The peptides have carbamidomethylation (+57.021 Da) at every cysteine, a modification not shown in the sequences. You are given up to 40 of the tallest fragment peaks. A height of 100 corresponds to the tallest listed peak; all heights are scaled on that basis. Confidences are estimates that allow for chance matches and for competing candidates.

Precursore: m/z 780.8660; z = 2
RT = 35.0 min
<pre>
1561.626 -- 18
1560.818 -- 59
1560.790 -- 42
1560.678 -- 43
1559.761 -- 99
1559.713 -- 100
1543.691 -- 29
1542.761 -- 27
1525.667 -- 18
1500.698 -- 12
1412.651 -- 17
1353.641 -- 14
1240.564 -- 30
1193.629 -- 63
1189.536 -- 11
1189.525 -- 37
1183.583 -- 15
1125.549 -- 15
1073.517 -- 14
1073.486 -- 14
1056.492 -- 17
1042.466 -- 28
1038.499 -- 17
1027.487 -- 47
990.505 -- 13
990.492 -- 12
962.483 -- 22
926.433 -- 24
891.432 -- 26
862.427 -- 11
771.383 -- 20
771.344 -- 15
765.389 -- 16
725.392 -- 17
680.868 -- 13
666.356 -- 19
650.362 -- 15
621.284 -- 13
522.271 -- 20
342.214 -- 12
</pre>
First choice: ANSVFDNM(ox)YTLNR
ID confidence: strong
Molecular formula: C66H101N19O23S
Calculated monoisotopic mass: 1559.7038 Da
Intensity explained: 8%
Bonds covered: 3 of 12
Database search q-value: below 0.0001
Stretches of unproven order: A1-V4, D6-M8, Y9-R13
Matched peaks: y(5) 666.356; y(8) 1042.466; y(9) 1189.525
Likely interfering peptide: NAPHTEQLVISDSWDKPYSR [z=3] - y(4) 522.271; y(5) 650.362; y(6) 765.389; b(8) 891.432; b(9) 990.505; y(8) 1038.499; y(10) 1240.564; y(11) 1353.641

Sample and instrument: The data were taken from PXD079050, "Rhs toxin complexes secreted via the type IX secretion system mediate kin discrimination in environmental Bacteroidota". The biological source of the sample is Chryseobacterium nematophagum. Sample conditions: material: culture supernatant (secreted proteins); time: overnight culture; extract: TCA precipitation. Enzymatic digestion was performed using trypsin. The spectra were recorded on timsTOF HT.